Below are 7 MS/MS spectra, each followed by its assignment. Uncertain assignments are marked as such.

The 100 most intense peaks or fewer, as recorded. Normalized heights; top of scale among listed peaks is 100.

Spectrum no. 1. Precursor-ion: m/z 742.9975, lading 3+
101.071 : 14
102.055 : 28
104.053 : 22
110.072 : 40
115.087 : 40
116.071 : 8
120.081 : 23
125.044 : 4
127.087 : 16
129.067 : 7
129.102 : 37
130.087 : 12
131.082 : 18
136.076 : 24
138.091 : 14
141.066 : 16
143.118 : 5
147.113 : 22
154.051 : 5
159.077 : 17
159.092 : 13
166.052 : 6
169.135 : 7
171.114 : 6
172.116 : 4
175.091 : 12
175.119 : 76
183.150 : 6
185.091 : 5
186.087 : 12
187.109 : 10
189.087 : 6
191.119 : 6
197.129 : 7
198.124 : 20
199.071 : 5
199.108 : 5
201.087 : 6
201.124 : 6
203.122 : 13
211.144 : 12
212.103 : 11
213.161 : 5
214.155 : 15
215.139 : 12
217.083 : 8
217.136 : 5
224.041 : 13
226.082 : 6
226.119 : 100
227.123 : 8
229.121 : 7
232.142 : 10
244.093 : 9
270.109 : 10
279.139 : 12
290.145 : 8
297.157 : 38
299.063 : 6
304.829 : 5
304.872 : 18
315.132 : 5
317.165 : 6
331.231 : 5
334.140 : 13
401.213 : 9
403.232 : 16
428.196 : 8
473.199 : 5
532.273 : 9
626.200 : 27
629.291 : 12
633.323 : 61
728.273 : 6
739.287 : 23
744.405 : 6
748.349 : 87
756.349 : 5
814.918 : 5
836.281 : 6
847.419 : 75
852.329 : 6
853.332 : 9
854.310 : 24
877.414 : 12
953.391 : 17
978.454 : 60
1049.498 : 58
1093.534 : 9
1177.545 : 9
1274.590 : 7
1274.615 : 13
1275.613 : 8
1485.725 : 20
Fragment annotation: 175.119: y1 +R, 290.145: y2 +D, 403.232: y3 +L, 532.273: y4 +E, 633.323: y5 +T, 317.165: y5 2+, 748.349: y6 +D, 847.419: y7 +V, 978.454: y8 +M, 1049.498: y9 +A, 1177.545: y10 +Q, 1274.615: y11 +P, 159.077: b2 +AS, 473.199: b5 +ENA, 626.200: b6 +E[+23.9581], 739.287: b7 +I, 854.310: b8 +D, 953.391: b9 +V, 629.291: y11-NH3 2+, 141.066: b2-H2O, 270.109: b3-H2O, 131.082: a2, 169.135: int(VP-CO), 186.087: int(NA), 189.087: int(SE-CO), 197.129: int(VP), 198.124: int(PQ-CO), 199.071: int(SE-H2O), 201.124: int(ID-CO), 217.083: int(SE), 226.082: int(EN-H2O), 226.119: int(PQ), 229.121: int(ID), 244.093: int(EN), 297.157: int(PQA), 315.132: int(ENA), 428.196: int(PQAM), 101.071: Q immonium, 102.055: E immonium, 104.053: M immonium, 227.123: int(PQ) isotope, 1275.613: y11 isotope
Peptide: ASENAEIDVPQAMVDTELDR, carrying an aluminium ion in place of three protons (+23.958 Da) at an undetermined site
How sure: good

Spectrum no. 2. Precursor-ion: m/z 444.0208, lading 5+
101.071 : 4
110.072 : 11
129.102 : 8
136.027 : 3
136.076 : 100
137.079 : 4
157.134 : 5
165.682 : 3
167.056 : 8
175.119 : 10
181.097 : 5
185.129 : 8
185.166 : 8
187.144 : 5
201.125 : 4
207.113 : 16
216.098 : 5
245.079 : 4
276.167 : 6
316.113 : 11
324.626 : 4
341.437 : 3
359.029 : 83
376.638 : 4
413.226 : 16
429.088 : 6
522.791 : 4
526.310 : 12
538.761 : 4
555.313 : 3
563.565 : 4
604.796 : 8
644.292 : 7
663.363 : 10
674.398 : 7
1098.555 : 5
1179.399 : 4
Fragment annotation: 175.119: y1 +R, 276.167: y2 +T, 413.226: y3 +H, 526.310: y4 +L, 663.363: y5 +H, 216.098: b2 +NT, 644.292: b6, 604.796: y10-NH3 2+, 157.134: int(AL-CO), 185.129: int(AL), 245.079: int(DE), 316.113: int(DEA), 101.071: Q immonium, 110.072: H immonium, 136.076: Y immonium, 137.079: Y immonium isotope
Peptide: NTDEALLAYQN[+0.9840]GYVHLHTR
How sure: good
Next best: NTDEALLAYQ[+0.9840]NGYVHLHTR (speculative)
Modifications: deamidation on N11 | Intensity explained: 53% | Order not fixed by the main ion series: N1-T2, D3-L6, L7-V14

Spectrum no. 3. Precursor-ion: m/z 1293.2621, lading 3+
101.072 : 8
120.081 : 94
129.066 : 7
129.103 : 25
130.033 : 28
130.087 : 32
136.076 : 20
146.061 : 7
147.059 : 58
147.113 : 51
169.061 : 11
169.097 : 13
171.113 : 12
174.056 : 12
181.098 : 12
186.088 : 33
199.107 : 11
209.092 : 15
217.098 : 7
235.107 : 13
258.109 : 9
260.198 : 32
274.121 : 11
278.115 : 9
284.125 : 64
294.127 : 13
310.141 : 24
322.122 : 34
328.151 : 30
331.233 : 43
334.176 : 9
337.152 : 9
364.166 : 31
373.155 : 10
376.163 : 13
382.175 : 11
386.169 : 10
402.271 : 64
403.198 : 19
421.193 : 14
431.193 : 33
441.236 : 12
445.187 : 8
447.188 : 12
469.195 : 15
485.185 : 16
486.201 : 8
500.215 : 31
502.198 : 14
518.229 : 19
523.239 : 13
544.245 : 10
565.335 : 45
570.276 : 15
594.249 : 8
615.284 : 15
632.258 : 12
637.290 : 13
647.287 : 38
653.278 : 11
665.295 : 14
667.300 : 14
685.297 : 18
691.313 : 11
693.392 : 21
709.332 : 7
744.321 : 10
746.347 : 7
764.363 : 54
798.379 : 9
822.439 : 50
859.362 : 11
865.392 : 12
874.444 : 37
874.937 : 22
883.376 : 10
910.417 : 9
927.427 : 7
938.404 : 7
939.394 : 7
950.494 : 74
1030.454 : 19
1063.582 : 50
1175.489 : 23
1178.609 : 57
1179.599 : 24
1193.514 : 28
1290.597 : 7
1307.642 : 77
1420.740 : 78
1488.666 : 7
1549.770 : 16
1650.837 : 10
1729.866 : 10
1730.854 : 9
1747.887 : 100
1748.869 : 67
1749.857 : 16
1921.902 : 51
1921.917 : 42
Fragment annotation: 147.113: y1 +K, 260.198: y2 +L, 331.233: y3 +A, 402.271: y4 +A, 565.335: y5 +Y, 693.392: y6 +Q, 822.439: y7 +E, 950.494: y8 +Q, 1063.582: y9 +L, 1178.609: y10 +D, 1307.642: y11 +E, 1420.740: y12 +L, 1549.770: y13 +E, 1650.837: y14 +T, 1747.887: y15 +P, 874.444: y15 2+, 1921.917: y16 +C[+71.0371], 186.088: b2 +GQ, 376.163: b3 +W[+3.9949], 709.332: b6 +SVF, 883.376: b7 +C[+71.0371], 1030.454: b8 +F, 1193.514: b9 +Y, 129.103: y1-H2O, 130.087: y1-NH3, 1729.866: y15-H2O, 169.061: b2-NH3, 445.187: b4-H2O, 544.245: b5-H2O, 691.313: b6-H2O, 1175.489: b9-H2O, 169.097: int(PA), 171.113: int(PT-CO), 181.098: int(PT-H2O), 199.107: int(PT), 217.098: int(FS-H2O), 235.107: int(FS), 258.109: int(QE), 274.121: int(VC[+71.0371]), 278.115: int(W[+3.9949]S), 284.125: int(PAD), 294.127: int(FC[+71.0371]-CO), 310.141: int(PTE-H2O), 322.122: int(FC[+71.0371]), 328.151: int(PTE), 334.176: int(SVF), 364.166: int(FSF-H2O), 373.155: int(C[+71.0371]PT), 382.175: int(FSF), 386.169: int(QEQ), 421.193: int(VFC[+71.0371]), 431.193: int(PADF), 441.236: int(PTEL), 447.188: int(YPAD), 469.195: int(FC[+71.0371]F), 485.185: int(C[+71.0371]FY), 502.198: int(C[+71.0371]PTE), 518.229: int(PADFS), 570.276: int(PTELE), 632.258: int(FC[+71.0371]FY), 665.295: int(PADFSF), 101.072: Q immonium, 120.081: F immonium, 136.076: Y immonium
Peptide: GQW[+3.9949]SVFC[+71.0371]FYPADFSFVC[+71.0371]PTELEDLQEQYAALK
How sure: tentative

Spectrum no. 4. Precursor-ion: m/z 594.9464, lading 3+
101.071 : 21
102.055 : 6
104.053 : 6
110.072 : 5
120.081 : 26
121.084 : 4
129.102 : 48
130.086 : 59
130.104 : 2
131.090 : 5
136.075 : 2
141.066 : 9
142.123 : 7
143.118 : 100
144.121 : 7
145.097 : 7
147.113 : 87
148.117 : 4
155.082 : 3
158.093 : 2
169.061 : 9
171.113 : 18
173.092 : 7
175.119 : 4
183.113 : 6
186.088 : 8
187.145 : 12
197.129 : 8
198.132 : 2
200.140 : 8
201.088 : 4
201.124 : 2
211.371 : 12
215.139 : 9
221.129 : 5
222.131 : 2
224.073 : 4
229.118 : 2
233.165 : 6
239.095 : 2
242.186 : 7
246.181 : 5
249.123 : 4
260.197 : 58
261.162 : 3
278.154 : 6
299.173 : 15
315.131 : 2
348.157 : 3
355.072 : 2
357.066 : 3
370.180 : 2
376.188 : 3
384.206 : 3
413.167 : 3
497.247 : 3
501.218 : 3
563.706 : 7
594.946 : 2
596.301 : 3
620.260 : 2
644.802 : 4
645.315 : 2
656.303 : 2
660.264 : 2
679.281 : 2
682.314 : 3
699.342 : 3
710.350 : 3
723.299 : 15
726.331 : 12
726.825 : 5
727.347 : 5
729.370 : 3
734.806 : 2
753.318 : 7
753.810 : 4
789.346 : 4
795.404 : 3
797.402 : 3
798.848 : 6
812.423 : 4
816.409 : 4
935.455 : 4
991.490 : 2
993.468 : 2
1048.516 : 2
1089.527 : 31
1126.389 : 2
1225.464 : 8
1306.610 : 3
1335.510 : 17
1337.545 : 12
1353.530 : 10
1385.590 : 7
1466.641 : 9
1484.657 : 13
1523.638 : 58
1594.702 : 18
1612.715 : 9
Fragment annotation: 147.113: y1 +K, 260.197: y2 +I, 729.370: y7, 816.409: y8 +S, 1385.590: y13, 1484.657: y14 +V, 1612.715: y15 +Q, 171.113: b2 +GI, 299.173: b3 +Q, 723.299: b7, 1523.638: b15, 129.102: y1-H2O, 130.086: y1-NH3, 242.186: y2-H2O, 1466.641: y14-H2O, 1594.702: y15-H2O, 143.118: a2, 594.946: precursor 3+, 155.082: int(GP), 173.092: int(EA-CO), 201.088: int(EA), 201.124: int(DI-CO), 229.118: int(DI), 413.167: int(PEAD), 101.071: Q immonium, 102.055: E immonium, 104.053: M immonium, 130.104: y1-H2O isotope, 131.090: y1-NH3 isotope, 144.121: a2 isotope, 148.117: y1 isotope
Peptide: GIQVGTEIMSGPEADIK, carrying a calcium ion in place of two protons (+37.947 Da) at an undetermined site
How sure: good

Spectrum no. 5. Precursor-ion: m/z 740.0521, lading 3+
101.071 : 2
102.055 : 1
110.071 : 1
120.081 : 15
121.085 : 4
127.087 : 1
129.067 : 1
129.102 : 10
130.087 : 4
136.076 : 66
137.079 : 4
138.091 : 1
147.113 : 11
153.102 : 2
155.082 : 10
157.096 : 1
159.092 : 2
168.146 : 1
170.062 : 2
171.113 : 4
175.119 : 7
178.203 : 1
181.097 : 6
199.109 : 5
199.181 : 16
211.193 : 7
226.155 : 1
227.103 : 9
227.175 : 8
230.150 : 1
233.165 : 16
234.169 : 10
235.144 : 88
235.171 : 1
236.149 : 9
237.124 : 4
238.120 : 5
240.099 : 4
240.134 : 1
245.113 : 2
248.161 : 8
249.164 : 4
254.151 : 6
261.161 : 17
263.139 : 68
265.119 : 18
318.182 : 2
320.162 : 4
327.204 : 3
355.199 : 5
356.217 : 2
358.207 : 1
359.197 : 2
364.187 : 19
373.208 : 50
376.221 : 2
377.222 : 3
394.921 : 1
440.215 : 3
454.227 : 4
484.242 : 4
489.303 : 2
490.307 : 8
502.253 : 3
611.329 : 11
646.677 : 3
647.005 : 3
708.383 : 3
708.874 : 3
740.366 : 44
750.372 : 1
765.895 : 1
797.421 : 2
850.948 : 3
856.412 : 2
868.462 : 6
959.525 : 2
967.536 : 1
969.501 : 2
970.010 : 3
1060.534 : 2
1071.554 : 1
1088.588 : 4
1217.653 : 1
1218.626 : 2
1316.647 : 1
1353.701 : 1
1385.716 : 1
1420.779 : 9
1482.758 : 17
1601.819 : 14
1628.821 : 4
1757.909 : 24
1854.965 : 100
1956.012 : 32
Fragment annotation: none made
Peptide: unknown

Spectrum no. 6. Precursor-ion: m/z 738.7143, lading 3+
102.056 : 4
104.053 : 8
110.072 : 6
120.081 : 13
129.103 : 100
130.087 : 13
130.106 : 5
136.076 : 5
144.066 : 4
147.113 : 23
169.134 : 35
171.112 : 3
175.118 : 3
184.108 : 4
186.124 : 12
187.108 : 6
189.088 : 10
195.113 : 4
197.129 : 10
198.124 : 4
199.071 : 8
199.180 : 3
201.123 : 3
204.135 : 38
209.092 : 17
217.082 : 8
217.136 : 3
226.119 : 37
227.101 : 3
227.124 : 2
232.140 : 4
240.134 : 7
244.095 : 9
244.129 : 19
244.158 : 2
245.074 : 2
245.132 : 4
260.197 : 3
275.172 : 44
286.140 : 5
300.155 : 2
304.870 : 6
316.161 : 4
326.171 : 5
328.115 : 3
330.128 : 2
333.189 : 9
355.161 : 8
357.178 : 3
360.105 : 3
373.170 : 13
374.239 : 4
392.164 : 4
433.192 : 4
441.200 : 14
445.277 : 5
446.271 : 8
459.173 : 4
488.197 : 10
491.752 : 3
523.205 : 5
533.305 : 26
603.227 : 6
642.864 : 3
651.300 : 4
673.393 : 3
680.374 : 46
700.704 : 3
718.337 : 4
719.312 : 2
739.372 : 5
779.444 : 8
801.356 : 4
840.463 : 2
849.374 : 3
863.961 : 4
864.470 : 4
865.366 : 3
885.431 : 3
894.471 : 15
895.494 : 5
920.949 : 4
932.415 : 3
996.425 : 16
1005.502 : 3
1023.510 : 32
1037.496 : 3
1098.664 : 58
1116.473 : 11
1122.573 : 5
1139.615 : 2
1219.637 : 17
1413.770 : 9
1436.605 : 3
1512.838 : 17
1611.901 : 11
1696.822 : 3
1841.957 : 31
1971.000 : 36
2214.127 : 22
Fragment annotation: 147.113: y1 +K, 204.135: y2 +G, 275.172: y3 +A, 374.239: y4 +V, 445.277: y5 +A, 673.393: y7 +VE, 1098.664: y11, 642.864: y13 2+ +AD, 1413.770: y14 +E, 1512.838: y15 +V, 1611.901: y16 +V, 863.961: y17 2+ +D, 1841.957: y18 +D, 1971.000: y19 +E, 244.129: b2 +DK, 373.170: b3 +E, 488.197: b4 +D, 603.227: b5 +D, 801.356: b7 +VV, 1116.473: b10 +EAD, 885.431: b16 2+, 920.949: b17 2+ +A, 129.103: y1-H2O, 130.087: y1-NH3, 186.124: y2-H2O, 187.108: y2-NH3, 226.119: b2-H2O, 227.101: b2-NH3, 355.161: b3-H2O, 2214.127: precursor, 171.112: int(AV), 300.155: int(VEA), 330.128: int(DDV), 360.105: int(EDD), 459.173: int(EDDV), 102.056: E immonium, 130.106: y1-H2O isotope, 227.124: b2-H2O isotope, 245.132: b2 isotope
Peptide: DKEDDVVEADIRGVVEAVAGK
How sure: good
Modifications: none | Intensity explained: 56% | Order not fixed by the main ion series: D1-K2, A9-D10, I11-V14, V15-E16

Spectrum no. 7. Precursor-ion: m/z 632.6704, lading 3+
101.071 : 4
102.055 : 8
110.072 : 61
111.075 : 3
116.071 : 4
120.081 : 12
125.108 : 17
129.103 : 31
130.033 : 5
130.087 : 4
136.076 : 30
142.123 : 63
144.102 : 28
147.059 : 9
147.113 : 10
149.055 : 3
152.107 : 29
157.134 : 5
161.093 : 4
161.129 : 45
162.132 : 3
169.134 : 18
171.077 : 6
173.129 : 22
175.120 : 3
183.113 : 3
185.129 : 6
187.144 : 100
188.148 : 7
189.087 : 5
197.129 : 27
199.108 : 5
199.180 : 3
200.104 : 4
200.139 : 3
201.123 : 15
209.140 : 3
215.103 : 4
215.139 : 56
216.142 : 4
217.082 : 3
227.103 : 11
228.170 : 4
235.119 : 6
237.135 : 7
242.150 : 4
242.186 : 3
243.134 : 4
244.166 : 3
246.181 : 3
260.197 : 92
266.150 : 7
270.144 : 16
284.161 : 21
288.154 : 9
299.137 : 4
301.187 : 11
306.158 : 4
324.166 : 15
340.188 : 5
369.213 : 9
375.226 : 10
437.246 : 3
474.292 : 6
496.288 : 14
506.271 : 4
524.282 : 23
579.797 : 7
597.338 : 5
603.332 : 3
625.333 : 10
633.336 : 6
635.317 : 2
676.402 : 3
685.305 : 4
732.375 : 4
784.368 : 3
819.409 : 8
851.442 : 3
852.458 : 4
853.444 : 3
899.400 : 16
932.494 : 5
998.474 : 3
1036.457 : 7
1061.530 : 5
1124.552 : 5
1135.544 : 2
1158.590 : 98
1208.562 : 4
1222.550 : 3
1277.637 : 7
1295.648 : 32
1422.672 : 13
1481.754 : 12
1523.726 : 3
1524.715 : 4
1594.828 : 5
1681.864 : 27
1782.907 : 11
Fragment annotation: none made
Peptide: no reliable match

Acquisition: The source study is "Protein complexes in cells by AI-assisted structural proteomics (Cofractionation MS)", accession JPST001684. Sample organism: Bacillus subtilis subsp. subtilis str. 168. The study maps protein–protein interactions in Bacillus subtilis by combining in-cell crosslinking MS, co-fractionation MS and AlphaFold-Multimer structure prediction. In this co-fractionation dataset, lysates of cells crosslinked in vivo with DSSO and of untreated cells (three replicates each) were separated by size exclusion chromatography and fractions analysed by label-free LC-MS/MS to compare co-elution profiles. Enzyme used for proteolysis: trypsin. Mass spectrometer: Q Exactive.